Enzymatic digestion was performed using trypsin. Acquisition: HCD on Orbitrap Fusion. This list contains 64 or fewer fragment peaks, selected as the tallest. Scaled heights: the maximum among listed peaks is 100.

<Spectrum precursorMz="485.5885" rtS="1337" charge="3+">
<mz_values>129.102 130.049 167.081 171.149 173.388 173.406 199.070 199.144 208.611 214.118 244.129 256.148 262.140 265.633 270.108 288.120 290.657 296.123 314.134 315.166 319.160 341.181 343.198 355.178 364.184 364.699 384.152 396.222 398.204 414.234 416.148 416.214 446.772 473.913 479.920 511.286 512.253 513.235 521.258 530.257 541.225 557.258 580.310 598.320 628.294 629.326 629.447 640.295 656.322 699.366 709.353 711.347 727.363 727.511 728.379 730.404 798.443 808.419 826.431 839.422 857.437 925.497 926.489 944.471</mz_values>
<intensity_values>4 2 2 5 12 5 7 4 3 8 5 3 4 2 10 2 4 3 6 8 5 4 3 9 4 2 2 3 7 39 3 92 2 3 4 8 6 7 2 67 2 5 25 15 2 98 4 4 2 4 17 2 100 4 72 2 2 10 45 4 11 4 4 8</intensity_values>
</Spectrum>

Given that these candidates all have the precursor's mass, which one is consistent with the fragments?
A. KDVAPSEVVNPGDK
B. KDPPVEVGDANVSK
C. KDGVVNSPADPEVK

A; KDVAPSEVVNPGDK. Compare the matched b and y ions: 21 for A, 2 for B and 1 for C.

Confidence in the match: 99%
Explained peaks: {"y1-H2O": 129.10, "internal VV-CO": 171.15, "internal VV": 199.14, "y4 2+": 208.61, "internal VN": 214.12, "b2": 244.13, "b5 2+": 256.15, "y2": 262.14, "y5 2+": 265.63, "internal PGD": 270.11, "b6-H2O 2+": 290.66, "internal PSE-H2O": 296.12, "internal PSE": 314.13, "y6 2+": 315.17, "y3": 319.16, "b3": 343.20, "b7-H2O 2+": 355.18, "b7 2+": 364.18, "y7 2+": 364.70, "internal NPGD": 384.15, "b4-H2O": 396.22, "y4-H2O": 398.20, "b4": 414.23, "y4": 416.21, "b5": 511.29, "y5-NH3": 513.24, "y5": 530.26, "b6-H2O": 580.31, "b6": 598.32, "y6": 629.33, "a7": 699.37, "b7-H2O": 709.35, "b7": 727.36, "b8-H2O": 808.42, "b8": 826.43, "y8-H2O": 839.42, "y8": 857.44, "b9": 925.50, "y9": 944.47}